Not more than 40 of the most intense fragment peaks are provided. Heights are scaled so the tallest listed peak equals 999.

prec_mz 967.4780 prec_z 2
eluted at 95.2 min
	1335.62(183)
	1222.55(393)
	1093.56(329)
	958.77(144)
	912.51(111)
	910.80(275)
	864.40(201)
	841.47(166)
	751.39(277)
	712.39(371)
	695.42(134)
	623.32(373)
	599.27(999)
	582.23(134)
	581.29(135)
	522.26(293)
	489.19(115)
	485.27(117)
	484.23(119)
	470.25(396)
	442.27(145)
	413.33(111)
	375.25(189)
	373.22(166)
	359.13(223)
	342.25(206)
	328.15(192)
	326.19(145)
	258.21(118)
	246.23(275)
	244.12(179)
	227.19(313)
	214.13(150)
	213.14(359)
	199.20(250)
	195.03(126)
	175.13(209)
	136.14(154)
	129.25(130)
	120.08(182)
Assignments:
mz,ion
175.13,y1 +R
246.23,y2 +A
375.25,y3 +E
522.26,y4 +F
623.32,y5 +T
751.39,y6 +Q
864.40,y7 +L
1093.56,y9 +QT
1222.55,y10 +E
1335.62,y11 +I
227.19,b2 +[Delta:H(2)C(2)]-LS
342.25,b3 +D
470.25,b4 +Q
599.27,b5 +E
712.39,b6 +I
841.47,b7 +E
581.29,b5-H2O
695.42,b6-NH3
199.20,a2
442.27,a4
958.77,prec-H2O++
120.08,imm F
ID: [Delta:H(2)C(2)]-LSDQEIEQTLQTFEAR
Estimated probability: 0.85
Also possible: another sequence or form, probability 0.15
Modified residues: an acetaldehyde adduct on the N-terminus; Monoisotopic mass: 1932.9429 Da; Measured neutral mass: 1932.941 Da; Order not fixed by the main ion series: L1-S2, Q8-T9

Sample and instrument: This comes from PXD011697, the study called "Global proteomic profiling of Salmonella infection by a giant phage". Taxonomy: Salmonella phage SPN3US. Recorded for this sample: material: cells; medium: M9CA medium with glucose. Protein digestion was performed with trypsin. The instrument in this experiment was Orbitrap Fusion Lumos. Fragments were measured at unit resolution, so match them within 0.5 m/z.